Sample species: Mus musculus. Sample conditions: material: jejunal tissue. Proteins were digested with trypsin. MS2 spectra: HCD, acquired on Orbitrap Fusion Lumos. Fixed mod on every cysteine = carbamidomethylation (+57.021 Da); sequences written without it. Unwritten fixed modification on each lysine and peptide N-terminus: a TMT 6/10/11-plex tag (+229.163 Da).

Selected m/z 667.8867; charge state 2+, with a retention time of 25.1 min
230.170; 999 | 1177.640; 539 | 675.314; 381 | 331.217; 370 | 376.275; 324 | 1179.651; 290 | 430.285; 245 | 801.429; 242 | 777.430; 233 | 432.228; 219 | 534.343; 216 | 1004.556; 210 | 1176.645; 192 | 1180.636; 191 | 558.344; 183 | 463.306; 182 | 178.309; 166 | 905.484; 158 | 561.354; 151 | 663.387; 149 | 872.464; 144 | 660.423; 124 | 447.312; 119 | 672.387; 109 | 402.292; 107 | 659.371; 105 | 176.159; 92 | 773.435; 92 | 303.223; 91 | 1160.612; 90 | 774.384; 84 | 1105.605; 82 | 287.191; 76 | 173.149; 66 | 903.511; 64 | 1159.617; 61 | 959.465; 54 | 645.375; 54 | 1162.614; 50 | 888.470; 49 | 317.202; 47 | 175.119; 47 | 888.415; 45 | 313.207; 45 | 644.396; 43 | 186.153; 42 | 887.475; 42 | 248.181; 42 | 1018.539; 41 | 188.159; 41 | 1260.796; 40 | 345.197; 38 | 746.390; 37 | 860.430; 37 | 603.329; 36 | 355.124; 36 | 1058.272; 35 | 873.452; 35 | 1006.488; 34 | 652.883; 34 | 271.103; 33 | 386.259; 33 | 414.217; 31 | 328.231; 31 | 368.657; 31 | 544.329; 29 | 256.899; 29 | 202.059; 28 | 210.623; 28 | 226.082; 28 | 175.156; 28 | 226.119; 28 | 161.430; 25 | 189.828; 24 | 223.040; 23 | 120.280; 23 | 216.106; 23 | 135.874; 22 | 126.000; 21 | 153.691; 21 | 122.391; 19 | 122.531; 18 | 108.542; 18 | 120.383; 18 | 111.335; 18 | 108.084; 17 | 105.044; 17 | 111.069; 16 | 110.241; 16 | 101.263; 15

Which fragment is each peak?
230.170 → cleaved tag
331.217 → b1
376.275 → y1
430.285 → b2
801.429 → b5
777.430 → y5
534.343 → y3
1004.556 → y7
558.344 → b3
463.306 → y2
905.484 → y6
663.387 → y4
872.464 → b6
672.387 → b4
402.292 → a2
659.371 → precursor-NH3 2+
773.435 → a5
303.223 → a1
645.375 → y4-H2O
644.396 → a4
887.475 → y6-H2O

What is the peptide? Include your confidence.
  TVQNEASK (confidence 99%)